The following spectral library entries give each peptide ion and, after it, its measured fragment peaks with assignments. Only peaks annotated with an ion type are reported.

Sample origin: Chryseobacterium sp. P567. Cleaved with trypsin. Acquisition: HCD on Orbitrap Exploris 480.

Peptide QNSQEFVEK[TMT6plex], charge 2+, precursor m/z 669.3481
[120.0807, 7] <imm(F)>
[198.0873, 23] <SQ-H2O internal>
[216.0978, 19] <SQ internal>
[225.0982, 18] <b2-H2O>
[226.0822, 27] <b2-NH3>
[230.1701, 28] <cleaved tag>
[243.1086, 18] <b2>
[258.1085, 9] <QE internal>
[312.1303, 25] <b3-H2O>
[313.1143, 24] <b3-NH3>
[330.1408, 20] <b3>
[345.1399, 9] <SQE internal>
[376.2757, 59] <y1>
[440.1889, 7] <b4-H2O>
[441.1729, 14] <b4-NH3>
[487.3077, 11] <y2-H2O>
[505.3183, 100] <y2>
[569.2314, 8] <b5-H2O>
[570.2149, 17] <b5-NH3>
[604.3866, 79] <y3>
[660.3431, 25] <precursor-H2O 2+>
[751.4543, 89] <y4>
[862.4855, 12] <y5-H2O>
[880.4966, 46] <y5>
[991.5294, 10] <y6-NH3>
[1008.5567, 15] <y6>
[1095.5878, 29] <y7>
P(correct): 99%

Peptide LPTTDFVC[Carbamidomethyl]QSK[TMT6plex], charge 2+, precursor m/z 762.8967
[183.1491, 17] <a2>
[211.1437, 13] <b2>
[230.1701, 95] <cleaved tag>
[376.2756, 100] <y1>
[415.1829, 26] <PTTD internal>
[463.3075, 32] <y2>
[562.2512, 10] <PTTDF internal>
[591.3661, 21] <y3>
[751.3960, 60] <y4>
[754.3859, 25] <precursor-NH3 2+>
[997.5286, 11] <y6>
P(correct): 99%

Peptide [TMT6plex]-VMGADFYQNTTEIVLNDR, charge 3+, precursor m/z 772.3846
[120.0807, 58] <imm(F)>
[136.0756, 95] <imm(Y)>
[175.1189, 29] <y1>
[230.1702, 29] <cleaved tag>
[301.2434, 7] <a1>
[329.2387, 20] <b1>
[404.1890, 12] <y3>
[460.2785, 8] <b2>
[517.2676, 19] <y4>
[588.3392, 10] <b4>
[616.3411, 26] <y5>
[703.3646, 100] <b5>
[729.4247, 23] <y6>
[850.4316, 68] <b6>
[858.4672, 21] <y7>
[959.5152, 25] <y8>
[985.4981, 8] <a7>
[1013.4951, 24] <b7>
[1060.5652, 11] <y9>
[1141.5455, 10] <b8>
[1157.5826, 8] <y10-NH3>
[1174.6067, 15] <y10>
P(correct): 90%

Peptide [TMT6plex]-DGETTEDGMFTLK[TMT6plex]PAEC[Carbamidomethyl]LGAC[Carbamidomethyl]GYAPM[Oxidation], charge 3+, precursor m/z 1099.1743
[120.0808, 3] <imm(F)>
[136.0757, 5] <imm(Y)>
[166.0532, 18] <y1>
[169.0972, 3] <PA internal>
[199.1077, 15] <y2-CH4SO>
[230.1702, 15] <cleaved tag>
[263.1060, 100] <y2>
[334.1432, 14] <y3>
[345.1968, 5] <b1>
[381.1231, 4] <C[Carbamidomethyl]GY internal>
[531.2618, 4] <b3>
[632.3083, 3] <b4>
[862.3945, 3] <b6>
[942.4761, 33] <b13 2+>
[977.4248, 15] <b7>
[1034.4445, 5] <b8>
[1091.0444, 5] <b16 2+>
[1165.4891, 5] <b9>
[1171.0581, 4] <b17 2+>
[1227.6012, 3] <b18 2+>
[1228.1042, 4] <b18 2+ isotope>
[1256.1127, 4] <b19 2+>
[1291.6274, 4] <b20 2+>
[1400.1646, 3] <b22 2+>
[1400.6569, 7] <b22 2+ isotope>
[1413.5997, 3] <b11>
[1481.6873, 3] <b23 2+>
[1482.1917, 6] <b23 2+ isotope>
[1883.9568, 3] <b13>
P(correct): 99%